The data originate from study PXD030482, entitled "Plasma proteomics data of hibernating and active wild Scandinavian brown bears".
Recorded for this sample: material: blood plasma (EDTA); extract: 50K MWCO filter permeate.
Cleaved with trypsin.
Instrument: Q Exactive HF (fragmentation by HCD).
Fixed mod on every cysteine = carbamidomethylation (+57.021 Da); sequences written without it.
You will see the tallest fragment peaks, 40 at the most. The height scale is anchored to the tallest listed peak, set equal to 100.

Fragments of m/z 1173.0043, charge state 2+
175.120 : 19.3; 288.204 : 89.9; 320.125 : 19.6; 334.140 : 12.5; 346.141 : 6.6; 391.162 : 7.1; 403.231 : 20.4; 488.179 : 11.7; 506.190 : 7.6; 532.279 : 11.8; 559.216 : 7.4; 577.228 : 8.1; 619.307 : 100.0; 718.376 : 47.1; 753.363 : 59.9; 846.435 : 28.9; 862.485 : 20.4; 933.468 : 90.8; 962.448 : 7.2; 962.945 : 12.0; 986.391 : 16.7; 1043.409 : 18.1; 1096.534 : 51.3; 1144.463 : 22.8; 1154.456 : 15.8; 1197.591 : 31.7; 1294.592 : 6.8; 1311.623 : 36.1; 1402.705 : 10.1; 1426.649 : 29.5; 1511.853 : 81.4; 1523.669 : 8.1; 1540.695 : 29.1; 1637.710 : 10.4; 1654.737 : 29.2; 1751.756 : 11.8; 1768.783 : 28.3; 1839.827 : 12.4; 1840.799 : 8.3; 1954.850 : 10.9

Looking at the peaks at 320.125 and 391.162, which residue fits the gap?
The spacing comes out at 71.037. That corresponds to alanine (A), residue mass 71.037.

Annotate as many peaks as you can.
175.120	y1
288.204	y2
403.231	y3
532.279	y4
619.307	y5
718.376	y6
846.435	y7
933.468	y8
1096.534	y9
1311.623	y11
1426.649	y12
1540.695	y13
1654.737	y14
1768.783	y15
1839.827	y16
1954.850	y17
320.125	b3
391.162	b4
506.190	b5
577.228	b6
1294.592	y11-NH3
1523.669	y13-NH3
1637.710	y14-NH3
1751.756	y15-NH3
488.179	b5-H2O
559.216	b6-H2O
334.140	internal-DFA

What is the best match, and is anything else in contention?
  GDFAN(+0.98)ANNNDNTYSQVSEDLR - 99%

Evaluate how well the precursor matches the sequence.
Taking 1172.9993 as the calculated m/z, the error equals +4.3 ppm.

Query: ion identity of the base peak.
Assignment for m/z 619.307: y5, i.e. the last 5 residues (SEDLR), charge 1+.